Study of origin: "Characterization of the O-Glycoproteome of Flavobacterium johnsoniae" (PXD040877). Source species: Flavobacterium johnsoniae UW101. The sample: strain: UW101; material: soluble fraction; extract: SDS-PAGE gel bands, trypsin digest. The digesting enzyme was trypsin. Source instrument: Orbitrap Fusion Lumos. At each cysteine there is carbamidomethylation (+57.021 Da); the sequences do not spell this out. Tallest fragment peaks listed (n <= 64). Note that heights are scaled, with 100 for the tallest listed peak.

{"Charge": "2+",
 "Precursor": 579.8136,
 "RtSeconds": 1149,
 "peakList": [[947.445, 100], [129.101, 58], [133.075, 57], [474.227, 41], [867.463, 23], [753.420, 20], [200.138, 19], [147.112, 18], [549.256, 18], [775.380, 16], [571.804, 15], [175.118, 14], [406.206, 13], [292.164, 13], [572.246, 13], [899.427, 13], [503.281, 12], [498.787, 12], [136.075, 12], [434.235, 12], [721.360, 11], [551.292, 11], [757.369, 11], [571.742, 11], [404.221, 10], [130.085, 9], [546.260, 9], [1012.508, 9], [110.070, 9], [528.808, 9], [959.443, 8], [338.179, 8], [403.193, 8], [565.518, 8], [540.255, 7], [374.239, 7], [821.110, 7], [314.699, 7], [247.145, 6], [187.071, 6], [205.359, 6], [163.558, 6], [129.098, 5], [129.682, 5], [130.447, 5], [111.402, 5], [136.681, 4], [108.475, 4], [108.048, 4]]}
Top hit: YKNHIENIK, confident, 99%
Monoisotopic mass: 1157.6193 Da | Precursor error: -5.7 ppm | Bonds covered: 6 of 8 | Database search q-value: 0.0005 | Taxon: Flavobacterium johnsoniae | Neutral mass: 1157.613 Da | Residues the ladder does not order: Y1-K2, H4-I5
Fragment matches: imm. H = 110.070, y1-H2O = 129.101, y1-NH3 = 130.085, imm. Y = 136.075, y1 = 147.112, b2 = 292.164, y3 = 374.239, b3 = 406.206, y7^2+ = 434.235, y4 = 503.281, y6 = 753.420, y7 = 867.463, b7 = 899.427, b8 = 1012.508